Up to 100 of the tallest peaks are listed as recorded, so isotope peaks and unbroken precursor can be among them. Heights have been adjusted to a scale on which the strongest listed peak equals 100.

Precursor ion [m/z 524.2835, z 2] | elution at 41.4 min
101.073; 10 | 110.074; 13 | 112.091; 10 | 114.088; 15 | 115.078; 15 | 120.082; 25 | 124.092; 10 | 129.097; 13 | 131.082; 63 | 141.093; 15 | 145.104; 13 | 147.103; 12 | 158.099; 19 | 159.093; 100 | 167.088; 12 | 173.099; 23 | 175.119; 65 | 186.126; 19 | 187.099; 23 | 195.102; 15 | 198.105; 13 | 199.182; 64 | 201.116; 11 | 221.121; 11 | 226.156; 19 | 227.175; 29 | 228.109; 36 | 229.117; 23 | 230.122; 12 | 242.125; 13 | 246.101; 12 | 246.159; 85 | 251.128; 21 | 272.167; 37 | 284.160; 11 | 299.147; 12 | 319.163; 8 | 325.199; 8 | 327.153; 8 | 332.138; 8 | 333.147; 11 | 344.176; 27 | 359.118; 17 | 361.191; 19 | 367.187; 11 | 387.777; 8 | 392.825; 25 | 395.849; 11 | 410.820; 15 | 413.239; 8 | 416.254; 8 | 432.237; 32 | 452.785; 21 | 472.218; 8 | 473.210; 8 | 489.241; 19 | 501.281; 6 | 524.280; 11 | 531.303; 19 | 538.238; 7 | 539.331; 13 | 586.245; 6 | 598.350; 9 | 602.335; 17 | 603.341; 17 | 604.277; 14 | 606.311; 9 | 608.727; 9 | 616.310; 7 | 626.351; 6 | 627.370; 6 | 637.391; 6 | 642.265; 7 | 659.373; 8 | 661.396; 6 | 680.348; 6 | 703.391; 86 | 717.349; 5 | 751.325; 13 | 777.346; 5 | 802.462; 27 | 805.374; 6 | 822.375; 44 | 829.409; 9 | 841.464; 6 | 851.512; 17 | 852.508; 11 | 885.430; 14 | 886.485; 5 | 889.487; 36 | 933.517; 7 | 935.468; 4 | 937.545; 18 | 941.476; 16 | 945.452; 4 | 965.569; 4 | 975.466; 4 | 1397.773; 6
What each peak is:
175.119 y1
361.191 y2
432.237 y3
531.303 y4
602.335 y5
703.391 y6
802.462 y7
889.487 y8
344.176 y2-17
131.082 a2
524.280 prec^2+
159.093 immonium W
Top hit: SASVTAVAWR (99%)
PTMs: none; Explained intensity: 29%; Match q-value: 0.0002; Protein's organism: Corynebacterium glutamicum

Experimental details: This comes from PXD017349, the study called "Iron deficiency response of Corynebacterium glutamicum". Biological source: Corynebacterium glutamicum ATCC 13032. Experimental condition: strain: ATCC 13032; genotype: wild type; material: cells; medium: glucose minimal medium; time: late exponential phase; treatment: regular iron; dose: 36 µM iron. Protein cleavage by trypsin. MS instrument: TripleTOF 6600.